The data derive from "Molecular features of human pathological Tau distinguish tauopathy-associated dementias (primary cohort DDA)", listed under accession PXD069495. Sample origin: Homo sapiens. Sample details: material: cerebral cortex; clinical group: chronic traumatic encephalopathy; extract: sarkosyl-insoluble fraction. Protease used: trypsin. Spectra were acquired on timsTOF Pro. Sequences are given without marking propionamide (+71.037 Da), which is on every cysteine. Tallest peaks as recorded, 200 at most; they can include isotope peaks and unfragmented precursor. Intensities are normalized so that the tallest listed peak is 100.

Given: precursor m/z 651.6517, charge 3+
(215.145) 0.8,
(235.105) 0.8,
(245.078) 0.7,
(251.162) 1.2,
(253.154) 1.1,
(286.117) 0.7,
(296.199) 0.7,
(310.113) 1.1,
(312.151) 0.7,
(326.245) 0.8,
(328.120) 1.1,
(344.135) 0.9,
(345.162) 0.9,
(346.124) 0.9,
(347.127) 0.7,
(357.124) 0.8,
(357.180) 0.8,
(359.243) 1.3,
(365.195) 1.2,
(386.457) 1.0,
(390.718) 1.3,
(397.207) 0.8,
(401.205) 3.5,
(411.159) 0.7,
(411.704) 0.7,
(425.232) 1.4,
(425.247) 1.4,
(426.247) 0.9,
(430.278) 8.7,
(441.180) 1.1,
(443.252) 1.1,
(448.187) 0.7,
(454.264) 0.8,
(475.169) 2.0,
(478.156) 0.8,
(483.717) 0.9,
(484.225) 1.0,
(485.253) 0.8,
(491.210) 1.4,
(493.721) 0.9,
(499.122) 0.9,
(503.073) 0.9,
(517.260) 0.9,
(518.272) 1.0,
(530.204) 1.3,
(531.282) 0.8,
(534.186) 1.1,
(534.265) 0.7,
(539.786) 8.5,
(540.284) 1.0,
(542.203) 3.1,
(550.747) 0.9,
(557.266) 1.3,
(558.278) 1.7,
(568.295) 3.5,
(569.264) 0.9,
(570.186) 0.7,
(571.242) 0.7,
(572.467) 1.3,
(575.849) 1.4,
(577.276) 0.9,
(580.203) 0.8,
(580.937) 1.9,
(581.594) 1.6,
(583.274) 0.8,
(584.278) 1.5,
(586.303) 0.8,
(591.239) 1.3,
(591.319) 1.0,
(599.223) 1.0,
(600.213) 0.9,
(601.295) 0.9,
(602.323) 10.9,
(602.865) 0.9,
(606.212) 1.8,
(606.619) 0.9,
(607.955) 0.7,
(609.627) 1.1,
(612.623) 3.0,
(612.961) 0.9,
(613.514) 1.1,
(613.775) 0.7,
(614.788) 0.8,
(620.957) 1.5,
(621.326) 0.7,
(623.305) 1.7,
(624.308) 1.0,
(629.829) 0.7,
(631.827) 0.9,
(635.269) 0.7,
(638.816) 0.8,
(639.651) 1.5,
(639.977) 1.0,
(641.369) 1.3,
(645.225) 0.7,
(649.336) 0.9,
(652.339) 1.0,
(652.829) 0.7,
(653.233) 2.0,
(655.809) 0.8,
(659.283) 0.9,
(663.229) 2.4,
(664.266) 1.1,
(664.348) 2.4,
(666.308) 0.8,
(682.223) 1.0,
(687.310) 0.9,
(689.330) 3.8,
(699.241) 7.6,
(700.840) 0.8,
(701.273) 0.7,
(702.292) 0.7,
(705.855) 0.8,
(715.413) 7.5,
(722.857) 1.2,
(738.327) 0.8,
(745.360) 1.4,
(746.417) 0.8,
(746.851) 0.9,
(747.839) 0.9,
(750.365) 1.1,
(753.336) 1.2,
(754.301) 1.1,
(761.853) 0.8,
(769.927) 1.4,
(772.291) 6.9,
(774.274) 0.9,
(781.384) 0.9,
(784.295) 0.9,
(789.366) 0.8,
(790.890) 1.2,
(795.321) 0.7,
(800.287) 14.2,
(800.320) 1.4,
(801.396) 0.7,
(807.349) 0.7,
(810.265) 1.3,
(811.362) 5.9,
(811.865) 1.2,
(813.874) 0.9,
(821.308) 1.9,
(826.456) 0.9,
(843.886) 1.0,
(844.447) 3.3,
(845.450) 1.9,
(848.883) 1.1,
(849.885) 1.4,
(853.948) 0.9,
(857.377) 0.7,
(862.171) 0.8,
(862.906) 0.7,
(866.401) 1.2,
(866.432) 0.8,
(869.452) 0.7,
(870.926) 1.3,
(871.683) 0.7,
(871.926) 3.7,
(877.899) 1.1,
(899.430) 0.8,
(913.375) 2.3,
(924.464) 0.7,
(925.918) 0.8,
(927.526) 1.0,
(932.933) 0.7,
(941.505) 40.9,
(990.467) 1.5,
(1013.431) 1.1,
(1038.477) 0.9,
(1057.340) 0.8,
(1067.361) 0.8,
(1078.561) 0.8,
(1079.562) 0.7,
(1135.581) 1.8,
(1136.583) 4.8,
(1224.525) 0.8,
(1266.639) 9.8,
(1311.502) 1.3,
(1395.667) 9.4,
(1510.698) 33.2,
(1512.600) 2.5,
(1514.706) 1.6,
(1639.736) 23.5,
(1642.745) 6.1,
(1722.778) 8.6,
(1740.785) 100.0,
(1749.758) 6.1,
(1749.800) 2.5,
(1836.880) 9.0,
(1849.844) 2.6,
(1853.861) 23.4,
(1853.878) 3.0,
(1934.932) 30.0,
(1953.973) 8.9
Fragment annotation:
* 359.243 = y3
* 430.278 = y4
* 602.323 = y6
* 715.413 = y7
* 844.447 = y8
* 941.505 = y9
* 1078.561 = y10
* 539.786 = y10++
* 1135.581 = y11
* 568.295 = y11++
* 1266.639 = y12
* 1395.667 = y13
* 1510.698 = y14
* 1639.736 = y15
* 1740.785 = y16
* 580.937 = y16+++
* 1853.878 = y17
* 443.252 = b4
* 558.278 = b5
* 687.310 = b6
* 826.456 = y8-H2O
* 924.464 = y9-NH3
* 531.282 = y10-NH3++
* 689.330 = y13-H2O++
* 746.851 = y14-H2O++
* 811.362 = y15-H2O++
* 1722.778 = y16-H2O
* 1836.880 = y17-NH3
* 296.199 = b3-H2O
* 425.247 = b4-H2O
* 857.377 = b8-H2O
* 753.336 = b14-H2O++
* 245.078 = int. ED
* 346.124 = int. TED
* 357.180 = int. IGDA
* 397.207 = int. PEIG
* 475.169 = int. TEDE
* 583.274 = int. PEIGDA
* 540.284 = y10++ M+1
* 811.865 = y15-H2O++ M+1
* 845.450 = y8 M+1
* 1079.562 = y10 M+1
What it could be: {"VLTEDEMGHPEIGDAIAR": "confident, 99%"}
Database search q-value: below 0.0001 | Source protein: Farnesyl pyrophosphate synthase (FDPS, P14324) | Position in protein: 93-110 | Organism: Homo sapiens | Order not shown by the fragments: G13-D14, I16-R18